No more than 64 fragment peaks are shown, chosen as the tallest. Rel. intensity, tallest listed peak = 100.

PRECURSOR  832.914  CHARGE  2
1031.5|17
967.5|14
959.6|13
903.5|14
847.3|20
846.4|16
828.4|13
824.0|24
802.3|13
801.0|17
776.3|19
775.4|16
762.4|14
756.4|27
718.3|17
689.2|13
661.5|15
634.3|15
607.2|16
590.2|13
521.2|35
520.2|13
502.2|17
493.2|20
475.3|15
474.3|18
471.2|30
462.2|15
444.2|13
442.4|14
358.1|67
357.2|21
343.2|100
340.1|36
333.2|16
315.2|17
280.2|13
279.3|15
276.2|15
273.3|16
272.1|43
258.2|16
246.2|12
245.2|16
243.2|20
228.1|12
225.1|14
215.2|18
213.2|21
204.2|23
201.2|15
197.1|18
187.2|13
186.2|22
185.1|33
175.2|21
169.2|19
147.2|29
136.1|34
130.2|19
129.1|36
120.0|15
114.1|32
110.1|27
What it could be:
1) [Acetyl]-VTDYLQM[Oxidation]GQEVPVK (prob. 90%)
Modifications: acetylation on the N-terminus and oxidation on M7
Formula: C73H117N17O25S
Calculated mass: 1663.8127 Da
Share of listed intensity explained: 43%
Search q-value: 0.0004
Stretches of unproven order: V1-T2, G8-E10
Fragment annotation: a1 = 114.1; y1-H2O = 129.1; Y immonium = 136.1; y1 = 147.2; a2 = 215.2; b2-H2O = 225.1; y2-H2O = 228.1; b2 = 243.2; y2 = 246.2; b3-H2O = 340.1; y3 = 343.2; b3 = 358.1; y4 = 442.4; a4 = 493.2; b4 = 521.2; b5 = 634.3; y7 = 756.4; b6 = 762.4; parent-H2O²⁺ = 824.0; y8 = 903.5; y9 = 1031.5

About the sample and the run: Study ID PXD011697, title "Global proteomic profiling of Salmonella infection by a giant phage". Sample from Salmonella phage SPN3US. Sample details: material: cells; medium: M9CA medium with glucose. Digested with trypsin. The peptides were measured on Orbitrap Fusion Lumos. Expect fragment mass errors of up to 0.5 m/z.